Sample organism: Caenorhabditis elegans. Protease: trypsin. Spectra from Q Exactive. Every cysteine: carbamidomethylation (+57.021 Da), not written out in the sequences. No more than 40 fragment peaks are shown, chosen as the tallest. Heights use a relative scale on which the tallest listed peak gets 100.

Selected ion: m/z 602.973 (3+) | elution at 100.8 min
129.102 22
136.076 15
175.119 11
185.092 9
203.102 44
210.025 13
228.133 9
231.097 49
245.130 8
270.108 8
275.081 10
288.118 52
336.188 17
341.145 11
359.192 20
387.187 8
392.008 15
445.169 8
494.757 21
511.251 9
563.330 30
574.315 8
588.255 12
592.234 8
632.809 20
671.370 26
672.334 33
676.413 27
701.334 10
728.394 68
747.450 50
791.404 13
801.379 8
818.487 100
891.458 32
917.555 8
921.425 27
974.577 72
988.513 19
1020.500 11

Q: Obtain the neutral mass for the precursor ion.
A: Computed: 1805.897 Da. Method: (m/z − 1.00728) × 3.

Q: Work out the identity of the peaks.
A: y5 574.315, y6 671.370, y6(2+) 336.188, y7 728.394, y8 891.458, y9 988.513, y9(2+) 494.757, y11(2+) 632.809, b5 672.334, y1-18 129.102, b6-18 801.379, int(GPD) 270.108, int(PDQ) 341.145, int(WEE) 445.169, imm. Y 136.076

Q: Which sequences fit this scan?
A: KVWEEFPYGPDQLAK, very high

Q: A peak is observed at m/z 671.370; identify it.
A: The annotation at m/z 671.370 is y6, which stands for the last 6 residues (PDQLAK), charge 1+.

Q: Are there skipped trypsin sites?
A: missed=1; after K1.

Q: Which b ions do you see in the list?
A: b5.